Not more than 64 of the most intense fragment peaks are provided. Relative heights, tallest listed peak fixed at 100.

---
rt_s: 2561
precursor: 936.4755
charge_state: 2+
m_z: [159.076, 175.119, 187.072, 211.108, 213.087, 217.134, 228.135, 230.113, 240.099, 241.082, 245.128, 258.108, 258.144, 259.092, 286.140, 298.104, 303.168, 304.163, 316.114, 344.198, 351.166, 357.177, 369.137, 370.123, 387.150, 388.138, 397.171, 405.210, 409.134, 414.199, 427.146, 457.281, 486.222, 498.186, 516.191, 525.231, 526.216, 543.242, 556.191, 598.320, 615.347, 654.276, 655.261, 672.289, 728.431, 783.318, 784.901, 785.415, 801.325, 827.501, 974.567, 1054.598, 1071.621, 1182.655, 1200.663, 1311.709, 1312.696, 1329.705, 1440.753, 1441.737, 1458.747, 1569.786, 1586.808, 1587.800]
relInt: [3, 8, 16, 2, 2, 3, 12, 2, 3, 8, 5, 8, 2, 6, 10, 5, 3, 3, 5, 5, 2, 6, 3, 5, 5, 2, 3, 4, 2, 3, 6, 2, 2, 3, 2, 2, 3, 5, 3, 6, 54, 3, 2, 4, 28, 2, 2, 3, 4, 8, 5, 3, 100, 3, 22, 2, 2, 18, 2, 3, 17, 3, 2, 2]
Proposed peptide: GEVQEEEPFVLPLTER 99%
Precursor error: +2.8 ppm; Matched intensity: 90%; Bonds covered: 13 of 15; Residues the ladder does not order: G1-E2, P12-L13
Annotated peaks: y9 1071.62 | y5 615.35 | y6 728.43 | y10 1200.66 | y11 1329.71 | y12 1458.75 | b2 187.07 | int VQ 228.14 | b3 286.14 | int QE 258.11 | y7 827.50 | y1 175.12 | int EE-H2O 241.08 | y5-NH3 598.32 | int EE 259.09 | int EVQ 357.18 | int QEE 387.15 | int EEE-H2O 370.12 | y8 974.57 | int PFV 344.20 | b5 543.24 | int PF 245.13 | b7 801.33 | y3 405.21 | b6 672.29 | y9-NH3 1054.60 | y13-NH3 1569.79 | b5-NH3 526.22 | b4 414.20 | y10-H2O 1182.66 | b6-H2O 654.28 | a2 159.08 | int QE-H2O 240.10 | y2 304.16 | int PF-CO 217.13 | b4-NH3 397.17 | b5-H2O 525.23 | int EEE 388.14 | int QEEE 516.19 | b6-NH3 655.26 | int EVQE 486.22 | y13 M+1 1587.80 | int QE-CO 230.11 | y13-H2O^2 784.90 | int PFVL 457.28 | y13 1586.81 | b7-H2O 783.32 | a3 258.14

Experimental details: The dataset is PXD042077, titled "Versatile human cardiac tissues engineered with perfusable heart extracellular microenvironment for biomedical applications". Biological source: Sus scrofa domesticus. Sample conditions: material: decellularized heart extracellular matrix hydrogel. Proteins were proteolysed with trypsin. Instrument = Q Exactive HF; fragmentation = HCD.